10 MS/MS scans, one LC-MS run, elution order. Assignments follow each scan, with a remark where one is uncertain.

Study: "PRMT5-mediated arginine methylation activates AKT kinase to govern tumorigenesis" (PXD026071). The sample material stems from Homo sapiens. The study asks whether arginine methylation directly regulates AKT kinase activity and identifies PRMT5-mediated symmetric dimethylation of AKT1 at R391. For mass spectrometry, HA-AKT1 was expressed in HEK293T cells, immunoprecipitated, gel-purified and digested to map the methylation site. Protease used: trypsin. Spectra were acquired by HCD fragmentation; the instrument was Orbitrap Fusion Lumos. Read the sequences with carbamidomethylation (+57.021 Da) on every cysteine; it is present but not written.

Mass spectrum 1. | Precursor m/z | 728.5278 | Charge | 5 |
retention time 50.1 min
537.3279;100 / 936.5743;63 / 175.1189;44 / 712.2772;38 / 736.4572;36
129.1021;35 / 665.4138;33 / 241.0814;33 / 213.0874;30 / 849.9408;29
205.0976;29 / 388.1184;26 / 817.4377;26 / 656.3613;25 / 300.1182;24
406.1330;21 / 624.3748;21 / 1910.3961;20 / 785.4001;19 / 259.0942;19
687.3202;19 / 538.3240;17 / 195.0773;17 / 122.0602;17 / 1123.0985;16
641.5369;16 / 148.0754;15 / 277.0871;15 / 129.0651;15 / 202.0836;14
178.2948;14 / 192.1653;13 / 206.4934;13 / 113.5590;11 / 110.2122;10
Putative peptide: QEEEEM(+15.99)DFRSGSPSDNSGAEEM(+15.99)EVSLAKPKHR
Conf.: tentative
Peak assignments:
537.3279;100 (y(4)) / 936.5743;63 (y(8)) / 175.1189;44 (y(1)) / 712.2772;38 (b(12)-H2O++) / 736.4572;36 (y(6))
129.1021;35 (none) / 665.4138;33 (y(5)) / 241.0814;33 (b(2)-NH3) / 213.0874;30 (none) / 849.9408;29 (none)
205.0976;29 (none) / 388.1184;26 (none) / 817.4377;26 (none) / 656.3613;25 (y(11)++) / 300.1182;24 (int. PSD)
406.1330;21 (none) / 624.3748;21 (none) / 1910.3961;20 (none) / 785.4001;19 (y(13)++) / 259.0942;19 (int. EE)
687.3202;19 (none) / 538.3240;17 (none) / 195.0773;17 (none) / 122.0602;17 (none) / 1123.0985;16 (none)
641.5369;16 (none) / 148.0754;15 (none) / 277.0871;15 (int. EM(+15.99)) / 129.0651;15 (int. GA) / 202.0836;14 (int. NS)
178.2948;14 (none) / 192.1653;13 (none) / 206.4934;13 (none) / 113.5590;11 (none) / 110.2122;10 (none)

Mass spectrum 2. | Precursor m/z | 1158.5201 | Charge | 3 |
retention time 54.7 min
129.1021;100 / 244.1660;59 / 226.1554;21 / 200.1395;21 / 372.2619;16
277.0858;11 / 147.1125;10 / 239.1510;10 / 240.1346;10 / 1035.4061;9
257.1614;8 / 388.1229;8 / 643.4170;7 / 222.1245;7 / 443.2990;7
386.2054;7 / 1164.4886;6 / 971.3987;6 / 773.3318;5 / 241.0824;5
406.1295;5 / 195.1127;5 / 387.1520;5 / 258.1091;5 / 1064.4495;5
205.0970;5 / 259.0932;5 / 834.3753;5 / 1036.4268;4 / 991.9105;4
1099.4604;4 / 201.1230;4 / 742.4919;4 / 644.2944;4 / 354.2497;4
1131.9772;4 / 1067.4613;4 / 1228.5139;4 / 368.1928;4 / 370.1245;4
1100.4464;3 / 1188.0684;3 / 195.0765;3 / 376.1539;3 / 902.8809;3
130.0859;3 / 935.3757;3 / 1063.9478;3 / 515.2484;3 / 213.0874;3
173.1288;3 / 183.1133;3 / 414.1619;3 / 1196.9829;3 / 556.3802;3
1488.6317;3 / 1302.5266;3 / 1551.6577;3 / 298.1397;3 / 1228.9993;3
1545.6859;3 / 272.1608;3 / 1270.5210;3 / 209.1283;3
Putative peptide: KQEEEEM(+15.99)DFRSGSPSDNSGAEEM(+15.99)EVSLAKPK
Conf.: firm
Peak assignments:
129.1021;100 (y(1)-H2O) / 244.1660;59 (y(2)) / 226.1554;21 (y(2)-H2O) / 200.1395;21 (none) / 372.2619;16 (y(3))
277.0858;11 (none) / 147.1125;10 (y(1)) / 239.1510;10 (b(2)-H2O) / 240.1346;10 (b(2)-NH3) / 1035.4061;9 (b(8))
257.1614;8 (b(2)) / 388.1229;8 (none) / 643.4170;7 (y(6)) / 222.1245;7 (none) / 443.2990;7 (y(4))
386.2054;7 (b(3)) / 1164.4886;6 (none) / 971.3987;6 (b(8)-CH4SO) / 773.3318;5 (b(6)) / 241.0824;5 (none)
406.1295;5 (int. EEM(+15.99)) / 195.1127;5 (none) / 387.1520;5 (int. QEE) / 258.1091;5 (int. GAE) / 1064.4495;5 (b(19)++ iso1)
205.0970;5 (none) / 259.0932;5 (none) / 834.3753;5 (none) / 1036.4268;4 (none) / 991.9105;4 (b(17)++)
1099.4604;4 (b(20)++) / 201.1230;4 (none) / 742.4919;4 (y(7)) / 644.2944;4 (b(5)) / 354.2497;4 (y(3)-H2O)
1131.9772;4 (none) / 1067.4613;4 (none) / 1228.5139;4 (b(22)++) / 368.1928;4 (b(3)-H2O) / 370.1245;4 (none)
1100.4464;3 (none) / 1188.0684;3 (none) / 195.0765;3 (none) / 376.1539;3 (int. M(+15.99)EV) / 902.8809;3 (none)
130.0859;3 (y(1)-NH3) / 935.3757;3 (none) / 1063.9478;3 (b(19)++) / 515.2484;3 (b(4)) / 213.0874;3 (none)
173.1288;3 (none) / 183.1133;3 (none) / 414.1619;3 (int. PSDN) / 1196.9829;3 (none) / 556.3802;3 (y(5))
1488.6317;3 (none) / 1302.5266;3 (none) / 1551.6577;3 (b(28)++) / 298.1397;3 (none) / 1228.9993;3 (none)
1545.6859;3 (none) / 272.1608;3 (int. SLA) / 1270.5210;3 (none) / 209.1283;3 (none)

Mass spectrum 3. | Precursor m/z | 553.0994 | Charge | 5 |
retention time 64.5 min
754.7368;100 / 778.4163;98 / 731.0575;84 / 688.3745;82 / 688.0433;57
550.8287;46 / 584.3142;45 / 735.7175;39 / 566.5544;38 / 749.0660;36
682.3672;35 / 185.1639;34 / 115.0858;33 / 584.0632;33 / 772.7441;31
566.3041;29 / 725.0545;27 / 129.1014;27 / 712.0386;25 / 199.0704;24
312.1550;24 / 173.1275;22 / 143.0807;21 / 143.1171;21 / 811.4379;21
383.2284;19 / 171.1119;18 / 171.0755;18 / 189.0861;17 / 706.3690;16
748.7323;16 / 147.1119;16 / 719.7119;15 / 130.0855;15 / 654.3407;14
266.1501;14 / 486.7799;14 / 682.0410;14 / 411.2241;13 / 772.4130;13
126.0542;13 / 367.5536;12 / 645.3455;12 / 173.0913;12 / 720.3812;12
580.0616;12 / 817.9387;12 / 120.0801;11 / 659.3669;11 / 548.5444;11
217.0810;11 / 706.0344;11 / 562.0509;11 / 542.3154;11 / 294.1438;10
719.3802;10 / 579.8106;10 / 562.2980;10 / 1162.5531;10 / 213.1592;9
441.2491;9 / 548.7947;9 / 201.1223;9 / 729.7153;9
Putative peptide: ESLVAAESGRKPYTGDRRHPIFFK
Conf.: good
Peak assignments:
754.7368;100 (y(19)+++) / 778.4163;98 (y(20)+++) / 731.0575;84 (y(18)+++) / 688.3745;82 (y(17)+++ iso1) / 688.0433;57 (y(17)+++)
550.8287;46 (y(8)++) / 584.3142;45 (none) / 735.7175;39 (none) / 566.5544;38 (none) / 749.0660;36 (none)
682.3672;35 (none) / 185.1639;34 (none) / 115.0858;33 (none) / 584.0632;33 (none) / 772.7441;31 (none)
566.3041;29 (none) / 725.0545;27 (none) / 129.1014;27 (y(1)-H2O) / 712.0386;25 (none) / 199.0704;24 (b(2)-H2O)
312.1550;24 (b(3)-H2O) / 173.1275;22 (none) / 143.0807;21 (none) / 143.1171;21 (none) / 811.4379;21 (y(21)+++)
383.2284;19 (none) / 171.1119;18 (none) / 171.0755;18 (none) / 189.0861;17 (a(2)) / 706.3690;16 (none)
748.7323;16 (none) / 147.1119;16 (y(1)) / 719.7119;15 (none) / 130.0855;15 (y(1)-NH3) / 654.3407;14 (none)
266.1501;14 (none) / 486.7799;14 (none) / 682.0410;14 (none) / 411.2241;13 (b(4)-H2O) / 772.4130;13 (none)
126.0542;13 (none) / 367.5536;12 (y(8)+++) / 645.3455;12 (none) / 173.0913;12 (none) / 720.3812;12 (none)
580.0616;12 (none) / 817.9387;12 (none) / 120.0801;11 (imm. F) / 659.3669;11 (none) / 548.5444;11 (none)
217.0810;11 (b(2)) / 706.0344;11 (none) / 562.0509;11 (none) / 542.3154;11 (y(8)-NH3++) / 294.1438;10 (none)
719.3802;10 (none) / 579.8106;10 (none) / 562.2980;10 (none) / 1162.5531;10 (none) / 213.1592;9 (none)
441.2491;9 (y(3)) / 548.7947;9 (none) / 201.1223;9 (none) / 729.7153;9 (none)

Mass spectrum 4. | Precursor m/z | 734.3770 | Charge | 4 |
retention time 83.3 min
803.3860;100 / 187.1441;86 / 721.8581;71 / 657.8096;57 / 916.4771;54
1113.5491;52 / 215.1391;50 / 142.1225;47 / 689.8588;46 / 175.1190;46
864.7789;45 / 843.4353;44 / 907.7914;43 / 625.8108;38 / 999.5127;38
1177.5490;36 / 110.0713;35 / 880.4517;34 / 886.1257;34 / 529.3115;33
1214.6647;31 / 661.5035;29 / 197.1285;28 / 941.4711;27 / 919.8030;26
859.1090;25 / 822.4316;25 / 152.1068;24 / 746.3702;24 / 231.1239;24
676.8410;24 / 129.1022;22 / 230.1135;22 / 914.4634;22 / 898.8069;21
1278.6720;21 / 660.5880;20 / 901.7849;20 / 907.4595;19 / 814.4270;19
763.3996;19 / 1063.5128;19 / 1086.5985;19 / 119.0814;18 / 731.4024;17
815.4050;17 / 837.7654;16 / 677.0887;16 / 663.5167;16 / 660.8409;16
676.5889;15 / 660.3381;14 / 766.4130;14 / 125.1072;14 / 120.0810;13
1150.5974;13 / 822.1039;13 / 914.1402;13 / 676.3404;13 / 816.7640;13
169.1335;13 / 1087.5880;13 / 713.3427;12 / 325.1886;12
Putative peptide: LTQSM(+15.99)AIIRYIADKHNM(+15.99)LGGCPKER
Conf.: good
Peak assignments:
803.3860;100 (y(7)) / 187.1441;86 (a(2)) / 721.8581;71 (y(12)++) / 657.8096;57 (y(11)++) / 916.4771;54 (y(8))
1113.5491;52 (y(10)-CH4SO) / 215.1391;50 (b(2)) / 142.1225;47 (none) / 689.8588;46 (y(12)-CH4SO++) / 175.1190;46 (y(1))
864.7789;45 (y(22)+++) / 843.4353;44 (none) / 907.7914;43 (y(23)+++ iso1) / 625.8108;38 (y(11)-CH4SO++) / 999.5127;38 (y(9)-CH4SO)
1177.5490;36 (y(10)) / 110.0713;35 (imm. H) / 880.4517;34 (none) / 886.1257;34 (none) / 529.3115;33 (y(4))
1214.6647;31 (none) / 661.5035;29 (none) / 197.1285;28 (b(2)-H2O) / 941.4711;27 (none) / 919.8030;26 (none)
859.1090;25 (none) / 822.4316;25 (none) / 152.1068;24 (none) / 746.3702;24 (y(6)) / 231.1239;24 (none)
676.8410;24 (none) / 129.1022;22 (none) / 230.1135;22 (none) / 914.4634;22 (none) / 898.8069;21 (none)
1278.6720;21 (none) / 660.5880;20 (none) / 901.7849;20 (none) / 907.4595;19 (y(23)+++) / 814.4270;19 (none)
763.3996;19 (none) / 1063.5128;19 (y(9)) / 1086.5985;19 (none) / 119.0814;18 (none) / 731.4024;17 (none)
815.4050;17 (none) / 837.7654;16 (none) / 677.0887;16 (none) / 663.5167;16 (none) / 660.8409;16 (none)
676.5889;15 (none) / 660.3381;14 (none) / 766.4130;14 (none) / 125.1072;14 (none) / 120.0810;13 (none)
1150.5974;13 (none) / 822.1039;13 (none) / 914.1402;13 (none) / 676.3404;13 (none) / 816.7640;13 (none)
169.1335;13 (none) / 1087.5880;13 (none) / 713.3427;12 (y(12)-NH3++) / 325.1886;12 (b(3)-H2O)

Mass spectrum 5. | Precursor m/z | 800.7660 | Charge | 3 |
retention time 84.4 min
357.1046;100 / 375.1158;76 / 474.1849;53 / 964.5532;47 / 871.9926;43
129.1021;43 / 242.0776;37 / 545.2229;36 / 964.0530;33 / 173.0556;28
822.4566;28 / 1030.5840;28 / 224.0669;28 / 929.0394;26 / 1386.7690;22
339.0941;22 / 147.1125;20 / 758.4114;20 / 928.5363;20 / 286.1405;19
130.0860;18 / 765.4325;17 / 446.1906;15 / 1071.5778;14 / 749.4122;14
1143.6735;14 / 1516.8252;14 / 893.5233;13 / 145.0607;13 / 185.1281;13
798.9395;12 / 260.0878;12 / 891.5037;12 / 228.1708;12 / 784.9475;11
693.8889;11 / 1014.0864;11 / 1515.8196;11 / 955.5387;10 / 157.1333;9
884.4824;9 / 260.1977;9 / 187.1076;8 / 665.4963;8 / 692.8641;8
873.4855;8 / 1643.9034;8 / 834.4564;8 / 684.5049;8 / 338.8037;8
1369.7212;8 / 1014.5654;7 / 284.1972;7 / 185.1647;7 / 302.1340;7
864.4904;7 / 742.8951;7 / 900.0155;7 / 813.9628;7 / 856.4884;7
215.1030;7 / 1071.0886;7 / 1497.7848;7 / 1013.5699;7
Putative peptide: unknown

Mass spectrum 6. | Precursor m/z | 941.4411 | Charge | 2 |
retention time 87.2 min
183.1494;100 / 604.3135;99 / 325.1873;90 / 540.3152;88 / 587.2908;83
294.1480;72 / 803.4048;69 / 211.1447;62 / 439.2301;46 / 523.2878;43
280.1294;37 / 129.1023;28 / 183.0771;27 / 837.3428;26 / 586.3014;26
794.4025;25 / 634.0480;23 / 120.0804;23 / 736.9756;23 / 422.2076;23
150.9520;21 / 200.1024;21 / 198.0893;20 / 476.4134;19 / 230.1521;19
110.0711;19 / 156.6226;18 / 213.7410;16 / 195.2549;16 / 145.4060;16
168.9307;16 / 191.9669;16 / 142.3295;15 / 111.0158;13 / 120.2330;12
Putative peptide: unassigned

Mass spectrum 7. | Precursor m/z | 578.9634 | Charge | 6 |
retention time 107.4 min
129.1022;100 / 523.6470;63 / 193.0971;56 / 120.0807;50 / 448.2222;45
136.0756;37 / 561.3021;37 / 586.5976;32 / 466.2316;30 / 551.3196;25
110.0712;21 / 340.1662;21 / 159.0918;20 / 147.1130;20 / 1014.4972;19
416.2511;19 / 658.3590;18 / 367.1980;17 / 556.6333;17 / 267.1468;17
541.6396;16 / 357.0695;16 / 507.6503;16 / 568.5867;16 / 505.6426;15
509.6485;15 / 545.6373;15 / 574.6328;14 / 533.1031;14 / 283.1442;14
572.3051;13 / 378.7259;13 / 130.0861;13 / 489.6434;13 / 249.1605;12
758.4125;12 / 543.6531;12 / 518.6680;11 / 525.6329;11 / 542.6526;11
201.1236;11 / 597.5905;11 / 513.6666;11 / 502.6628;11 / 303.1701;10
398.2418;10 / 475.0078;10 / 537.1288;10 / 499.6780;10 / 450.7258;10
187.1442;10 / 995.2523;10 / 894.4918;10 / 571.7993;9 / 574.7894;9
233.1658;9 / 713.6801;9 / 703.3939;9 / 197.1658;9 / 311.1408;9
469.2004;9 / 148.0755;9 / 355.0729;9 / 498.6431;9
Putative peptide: unassigned

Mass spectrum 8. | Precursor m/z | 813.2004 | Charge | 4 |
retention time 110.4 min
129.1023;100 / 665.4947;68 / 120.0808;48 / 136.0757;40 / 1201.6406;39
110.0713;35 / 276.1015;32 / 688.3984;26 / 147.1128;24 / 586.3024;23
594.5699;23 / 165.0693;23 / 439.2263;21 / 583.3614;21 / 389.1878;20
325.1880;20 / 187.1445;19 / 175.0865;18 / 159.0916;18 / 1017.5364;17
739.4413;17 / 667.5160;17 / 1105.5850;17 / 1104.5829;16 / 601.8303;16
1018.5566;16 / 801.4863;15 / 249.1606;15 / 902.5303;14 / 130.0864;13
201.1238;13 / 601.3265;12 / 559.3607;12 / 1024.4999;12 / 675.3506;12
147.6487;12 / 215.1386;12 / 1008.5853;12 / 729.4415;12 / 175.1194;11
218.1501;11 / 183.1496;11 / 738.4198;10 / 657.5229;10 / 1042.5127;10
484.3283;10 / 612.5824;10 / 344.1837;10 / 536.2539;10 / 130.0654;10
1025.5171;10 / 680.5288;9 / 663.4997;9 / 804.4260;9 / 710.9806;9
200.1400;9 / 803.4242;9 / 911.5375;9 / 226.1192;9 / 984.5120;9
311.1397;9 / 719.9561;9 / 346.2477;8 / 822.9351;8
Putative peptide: M(+15.99)QIFVKTLTGKTITLEVEPSDTIENVKAK
Conf.: good
Peak assignments:
129.1023;100 (y(1)-H2O) / 665.4947;68 (none) / 120.0808;48 (imm. F) / 136.0757;40 (none) / 1201.6406;39 (y(11))
110.0713;35 (none) / 276.1015;32 (b(2)) / 688.3984;26 (y(6)) / 147.1128;24 (y(1)) / 586.3024;23 (none)
594.5699;23 (none) / 165.0693;23 (none) / 439.2263;21 (none) / 583.3614;21 (none) / 389.1878;20 (b(3))
325.1880;20 (b(3)-CH4SO) / 187.1445;19 (none) / 175.0865;18 (none) / 159.0916;18 (none) / 1017.5364;17 (none)
739.4413;17 (none) / 667.5160;17 (none) / 1105.5850;17 (y(10) iso1) / 1104.5829;16 (y(10)) / 601.8303;16 (y(11)++ iso1)
1018.5566;16 (none) / 801.4863;15 (y(7)) / 249.1606;15 (none) / 902.5303;14 (y(8)) / 130.0864;13 (y(1)-NH3)
201.1238;13 (y(2)-NH3) / 601.3265;12 (y(11)++) / 559.3607;12 (y(5)) / 1024.4999;12 (none) / 675.3506;12 (none)
147.6487;12 (none) / 215.1386;12 (none) / 1008.5853;12 (none) / 729.4415;12 (none) / 175.1194;11 (none)
218.1501;11 (y(2)) / 183.1496;11 (none) / 738.4198;10 (none) / 657.5229;10 (none) / 1042.5127;10 (none)
484.3283;10 (none) / 612.5824;10 (none) / 344.1837;10 (int. TLE) / 536.2539;10 (b(4)) / 130.0654;10 (none)
1025.5171;10 (none) / 680.5288;9 (none) / 663.4997;9 (none) / 804.4260;9 (none) / 710.9806;9 (none)
200.1400;9 (y(2)-H2O) / 803.4242;9 (none) / 911.5375;9 (none) / 226.1192;9 (none) / 984.5120;9 (none)
311.1397;9 (none) / 719.9561;9 (none) / 346.2477;8 (y(3)) / 822.9351;8 (none)

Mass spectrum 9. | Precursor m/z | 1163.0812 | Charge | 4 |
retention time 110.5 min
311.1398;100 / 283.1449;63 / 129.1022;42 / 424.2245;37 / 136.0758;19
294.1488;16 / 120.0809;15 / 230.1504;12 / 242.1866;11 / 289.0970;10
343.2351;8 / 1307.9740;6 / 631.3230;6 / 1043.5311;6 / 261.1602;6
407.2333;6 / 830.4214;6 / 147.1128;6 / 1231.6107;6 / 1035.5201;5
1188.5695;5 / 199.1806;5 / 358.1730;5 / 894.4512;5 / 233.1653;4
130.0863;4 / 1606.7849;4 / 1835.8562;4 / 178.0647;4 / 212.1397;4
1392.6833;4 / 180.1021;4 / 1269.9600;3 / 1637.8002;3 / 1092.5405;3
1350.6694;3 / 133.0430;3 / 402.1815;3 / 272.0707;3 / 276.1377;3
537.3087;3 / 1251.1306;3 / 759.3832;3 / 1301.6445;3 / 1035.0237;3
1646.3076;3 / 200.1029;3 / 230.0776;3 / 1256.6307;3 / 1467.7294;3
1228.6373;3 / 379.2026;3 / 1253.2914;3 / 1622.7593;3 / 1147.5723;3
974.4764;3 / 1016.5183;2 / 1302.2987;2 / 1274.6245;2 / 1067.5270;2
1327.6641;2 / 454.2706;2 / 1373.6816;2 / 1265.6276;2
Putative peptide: YFLLKNDGTFIGYKERPQDVDQREAPLNNFSVAQCQLM(+15.99)K
Conf.: tentative
Peak assignments:
311.1398;100 (b(2)) / 283.1449;63 (a(2)) / 129.1022;42 (y(1)-H2O) / 424.2245;37 (b(3)) / 136.0758;19 (imm. Y)
294.1488;16 (y(2)) / 120.0809;15 (imm. F) / 230.1504;12 (y(2)-CH4SO) / 242.1866;11 (int. LK) / 289.0970;10 (int. QC)
343.2351;8 (y(3)-CH4SO) / 1307.9740;6 (none) / 631.3230;6 (y(5)-CH4SO) / 1043.5311;6 (none) / 261.1602;6 (int. FL)
407.2333;6 (y(3)) / 830.4214;6 (y(7)-CH4SO) / 147.1128;6 (y(1)) / 1231.6107;6 (none) / 1035.5201;5 (b(9)-NH3)
1188.5695;5 (none) / 199.1806;5 (none) / 358.1730;5 (int. KND) / 894.4512;5 (none) / 233.1653;4 (int. FL-CO)
130.0863;4 (y(1)-NH3) / 1606.7849;4 (none) / 1835.8562;4 (none) / 178.0647;4 (none) / 212.1397;4 (none)
1392.6833;4 (none) / 180.1021;4 (none) / 1269.9600;3 (none) / 1637.8002;3 (none) / 1092.5405;3 (none)
1350.6694;3 (none) / 133.0430;3 (imm. C(cam)) / 402.1815;3 (int. CQL) / 272.0707;3 (none) / 276.1377;3 (y(2)-H2O)
537.3087;3 (b(4)) / 1251.1306;3 (none) / 759.3832;3 (y(6)-CH4SO) / 1301.6445;3 (none) / 1035.0237;3 (none)
1646.3076;3 (none) / 200.1029;3 (int. AQ) / 230.0776;3 (int. ND) / 1256.6307;3 (none) / 1467.7294;3 (none)
1228.6373;3 (none) / 379.2026;3 (none) / 1253.2914;3 (none) / 1622.7593;3 (none) / 1147.5723;3 (none)
974.4764;3 (none) / 1016.5183;2 (y(9)-CH4SO) / 1302.2987;2 (none) / 1274.6245;2 (none) / 1067.5270;2 (none)
1327.6641;2 (none) / 454.2706;2 (none) / 1373.6816;2 (none) / 1265.6276;2 (none)

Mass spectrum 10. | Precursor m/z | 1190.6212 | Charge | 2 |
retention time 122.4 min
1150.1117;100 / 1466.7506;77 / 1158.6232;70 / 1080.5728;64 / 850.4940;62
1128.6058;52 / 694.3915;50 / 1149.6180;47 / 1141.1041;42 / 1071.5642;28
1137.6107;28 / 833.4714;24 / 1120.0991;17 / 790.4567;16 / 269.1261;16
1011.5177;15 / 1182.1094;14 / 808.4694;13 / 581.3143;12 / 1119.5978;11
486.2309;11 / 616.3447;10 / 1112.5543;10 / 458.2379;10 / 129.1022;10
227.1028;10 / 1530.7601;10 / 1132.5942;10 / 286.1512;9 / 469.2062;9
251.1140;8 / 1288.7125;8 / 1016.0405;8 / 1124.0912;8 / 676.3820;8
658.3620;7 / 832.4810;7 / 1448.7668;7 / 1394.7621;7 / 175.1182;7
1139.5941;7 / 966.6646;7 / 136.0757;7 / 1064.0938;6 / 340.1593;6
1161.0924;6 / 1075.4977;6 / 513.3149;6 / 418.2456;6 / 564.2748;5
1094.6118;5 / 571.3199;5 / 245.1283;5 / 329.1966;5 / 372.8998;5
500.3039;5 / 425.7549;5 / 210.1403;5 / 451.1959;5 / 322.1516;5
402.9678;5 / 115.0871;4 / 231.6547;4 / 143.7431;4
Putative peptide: ERAEISM(+15.99)LEGAVLDIRYGVSR
Conf.: good
Peak assignments:
1150.1117;100 (none) / 1466.7506;77 (b(14)-CH4SO) / 1158.6232;70 (precursor-CH4SO++) / 1080.5728;64 (none) / 850.4940;62 (y(7))
1128.6058;52 (none) / 694.3915;50 (none) / 1149.6180;47 (none) / 1141.1041;42 (none) / 1071.5642;28 (none)
1137.6107;28 (none) / 833.4714;24 (y(7)-NH3) / 1120.0991;17 (none) / 790.4567;16 (none) / 269.1261;16 (b(2)-NH3)
1011.5177;15 (b(9)-CH4SO) / 1182.1094;14 (precursor-NH3++) / 808.4694;13 (none) / 581.3143;12 (y(5)) / 1119.5978;11 (none)
486.2309;11 (b(4)) / 616.3447;10 (y(11)-NH3++) / 1112.5543;10 (none) / 458.2379;10 (a(4)) / 129.1022;10 (none)
227.1028;10 (none) / 1530.7601;10 (b(14)) / 1132.5942;10 (none) / 286.1512;9 (b(2)) / 469.2062;9 (b(4)-NH3)
251.1140;8 (none) / 1288.7125;8 (y(12)-NH3) / 1016.0405;8 (none) / 1124.0912;8 (none) / 676.3820;8 (none)
658.3620;7 (none) / 832.4810;7 (y(7)-H2O) / 1448.7668;7 (none) / 1394.7621;7 (none) / 175.1182;7 (y(1))
1139.5941;7 (none) / 966.6646;7 (none) / 136.0757;7 (imm. Y) / 1064.0938;6 (none) / 340.1593;6 (b(3)-NH3)
1161.0924;6 (none) / 1075.4977;6 (b(9)) / 513.3149;6 (none) / 418.2456;6 (y(4)) / 564.2748;5 (y(5)-NH3)
1094.6118;5 (none) / 571.3199;5 (none) / 245.1283;5 (y(2)-NH3) / 329.1966;5 (a(3)) / 372.8998;5 (none)
500.3039;5 (none) / 425.7549;5 (none) / 210.1403;5 (none) / 451.1959;5 (none) / 322.1516;5 (none)
402.9678;5 (none) / 115.0871;4 (none) / 231.6547;4 (none) / 143.7431;4 (none)